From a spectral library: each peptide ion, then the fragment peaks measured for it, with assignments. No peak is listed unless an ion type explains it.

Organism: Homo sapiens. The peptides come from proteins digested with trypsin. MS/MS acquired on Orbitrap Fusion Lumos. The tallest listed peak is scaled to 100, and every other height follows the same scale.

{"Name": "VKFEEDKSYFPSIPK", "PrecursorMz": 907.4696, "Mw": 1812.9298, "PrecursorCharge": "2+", "mz_values": [147.112, 185.090, 226.154, 228.170, 244.164, 277.117, 298.175, 357.248, 541.331, 688.388, 748.348, 793.890, 876.434, 938.491, 1066.587, 1126.538, 1181.611, 1273.589, 1310.650, 1439.675, 1570.765, 1586.749], "intensity_values": [12.9, 3.8, 16.4, 9.4, 100.0, 4.3, 3.8, 4.2, 17.7, 6.6, 5.7, 5.8, 8.2, 11.2, 4.4, 4.9, 6.6, 15.5, 4.7, 11.6, 24.9, 6.1], "ann": ["y1", "internal-PS", "y2-H2O", "b2", "y2", "internal-FE", "internal-PSI", "y3", "y5", "y6", "b6", "y13++", "b7", "y8", "y9", "b9", "y10", "b10", "y11", "b12-H2O", "b13", "y13"]}
Confidence: 99%

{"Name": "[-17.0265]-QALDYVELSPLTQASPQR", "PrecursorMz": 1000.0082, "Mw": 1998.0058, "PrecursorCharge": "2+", "mz_values": [175.118, 400.229, 411.186, 546.256, 574.250, 673.318, 802.359, 997.536, 1084.571, 1197.657, 1326.693, 1425.771], "intensity_values": [11.2, 17.7, 68.0, 23.2, 46.3, 31.1, 12.9, 100.0, 82.0, 31.9, 52.1, 13.7], "ann": ["y1", "y3", "b4", "a5", "b5", "b6", "b7", "y9", "y10", "y11", "y12", "y13"]}
Confidence: 99%

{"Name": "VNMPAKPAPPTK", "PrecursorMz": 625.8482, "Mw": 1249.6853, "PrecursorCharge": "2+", "mz_values": [129.102, 130.086, 147.112, 186.123, 214.118, 297.192, 442.265, 453.772, 519.293, 576.318, 610.354, 617.328, 906.534, 1037.574], "intensity_values": [100.0, 19.1, 41.4, 19.6, 78.5, 10.2, 41.0, 25.8, 16.6, 9.3, 42.2, 22.5, 82.3, 19.1], "ann": ["y1-H2O", "y1-NH3", "y1", "a2", "b2", "internal-PAK", "y4", "y9++", "y10++", "y11++", "y6", "precursor-NH3++", "y9", "y10"]}
Confidence: 99%

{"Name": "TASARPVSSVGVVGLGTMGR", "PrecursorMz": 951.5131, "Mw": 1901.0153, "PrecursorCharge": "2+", "mz_values": [157.108, 175.118, 215.114, 232.143, 260.124, 313.150, 346.152, 459.270, 470.238, 487.263, 504.222, 521.250, 674.335, 691.358, 708.380, 773.405, 777.925, 790.418, 857.455, 929.503, 942.509, 943.009, 946.513, 956.511, 1013.541, 1045.582, 1112.602, 1132.618, 1183.687, 1211.682, 1219.641, 1268.699, 1381.784, 1415.771], "intensity_values": [5.3, 14.4, 5.7, 4.8, 7.8, 7.2, 10.9, 5.3, 9.5, 54.7, 8.4, 10.3, 10.6, 13.2, 5.5, 5.9, 8.5, 8.0, 5.6, 90.3, 43.0, 64.1, 16.0, 6.5, 5.4, 8.6, 15.9, 11.9, 8.3, 16.8, 19.5, 12.8, 12.1, 100.0], "ann": ["y1-H2O", "y1", "y2-NH3", "y2", "b3", "b4-H2O", "y3-NH3", "a5", "b5-NH3", "b5", "y5-NH3", "y5", "y7-NH3", "y7", "y15++", "y8-NH3", "y16-NH3++", "y8", "b9", "y10-NH3", "precursor-H2O++", "precursor-NH3++", "y10", "b10", "b11", "y11", "b12", "y12", "a13", "b13", "y13", "b14", "b15", "y15"]}
Confidence: 99%